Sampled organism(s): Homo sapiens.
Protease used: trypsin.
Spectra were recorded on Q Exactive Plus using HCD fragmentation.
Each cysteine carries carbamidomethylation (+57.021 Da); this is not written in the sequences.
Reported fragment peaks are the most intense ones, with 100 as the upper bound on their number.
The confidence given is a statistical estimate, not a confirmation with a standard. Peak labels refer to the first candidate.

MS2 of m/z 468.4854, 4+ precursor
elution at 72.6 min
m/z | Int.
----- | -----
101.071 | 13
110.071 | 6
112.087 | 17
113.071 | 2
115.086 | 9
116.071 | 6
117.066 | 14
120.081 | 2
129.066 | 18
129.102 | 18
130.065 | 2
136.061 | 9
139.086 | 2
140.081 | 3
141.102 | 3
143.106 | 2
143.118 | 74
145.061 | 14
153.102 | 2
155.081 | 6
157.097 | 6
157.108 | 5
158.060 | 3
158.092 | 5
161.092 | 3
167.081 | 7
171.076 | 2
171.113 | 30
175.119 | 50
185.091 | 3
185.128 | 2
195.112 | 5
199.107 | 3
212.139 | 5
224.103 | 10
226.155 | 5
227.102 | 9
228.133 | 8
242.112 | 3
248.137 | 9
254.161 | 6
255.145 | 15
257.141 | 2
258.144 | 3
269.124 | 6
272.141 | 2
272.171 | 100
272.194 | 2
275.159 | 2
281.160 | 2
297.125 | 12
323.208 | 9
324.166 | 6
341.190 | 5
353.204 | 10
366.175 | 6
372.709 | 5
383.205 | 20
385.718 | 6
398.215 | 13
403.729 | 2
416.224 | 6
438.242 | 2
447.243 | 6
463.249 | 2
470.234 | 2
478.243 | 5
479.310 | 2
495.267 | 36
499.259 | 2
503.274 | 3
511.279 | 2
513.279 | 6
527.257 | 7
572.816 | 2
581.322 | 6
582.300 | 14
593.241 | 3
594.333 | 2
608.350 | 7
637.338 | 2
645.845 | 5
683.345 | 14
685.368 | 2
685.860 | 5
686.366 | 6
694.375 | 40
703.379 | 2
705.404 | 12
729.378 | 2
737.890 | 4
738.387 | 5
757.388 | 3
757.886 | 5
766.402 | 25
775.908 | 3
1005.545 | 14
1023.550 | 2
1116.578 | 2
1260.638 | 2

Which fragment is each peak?
y(1)+ (175.119), y(2)+ (272.171), y(5)+ (593.241), y(5)++ (297.125), b(2)+ (129.066), y(1)-H2O+ (157.108), y(1)-NH3+ (158.092), y(2)-H2O+ (254.161), y(2)-NH3+ (255.145), y(3)-H3PO4+ (341.190), y(4)-H3PO4+ (398.215), y(5)-H3PO4+ (495.267), y(5)-H3PO4++ (248.137), y(6)-H3PO4+ (582.300), y(7)-H3PO4+ (683.345), y(10)-H3PO4+ (1005.545), y(10)-H3PO4++ (503.274), y(11)-H3PO4++ (581.322), y(12)-H3PO4++ (645.845), y(13)-H3PO4++ (694.375), y(14)-H3PO4++ (737.890), y(15)-H3PO4++ (766.402), b(4)-H2O+ (281.160), a(2)+ (101.071), GS-CO internal (117.066), GL-CO internal (143.118), GS internal (145.061), PG internal (155.081), SP-CO internal (157.097), SP-H2O internal (167.081), GL internal (171.113), SP internal (185.091), PP internal (195.112), PE-CO internal (199.107), GSP-H2O internal (224.103), PK internal (226.155), PE internal (227.102), GLG internal (228.133), GSP internal (242.112), LGS internal (258.144), PPK internal (323.208), PER internal (383.205), SPER internal (470.234), RPPK internal (479.310), PERPPK internal (705.404), imm(R-NH3) (112.087), y(14)-H3PO4++ isotope (738.387)

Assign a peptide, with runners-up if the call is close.
AGLGSPERPPKTSPGS[+79.9663]PR
Certainty: very high, 99%
Alternative assignments: none

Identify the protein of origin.
Coiled-coil domain-containing protein 86 (CCDC86, Q9H6F5), residues 54 to 71.

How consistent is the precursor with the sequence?
Calculation gives m/z 468.4847, hence an error of +1.4 ppm.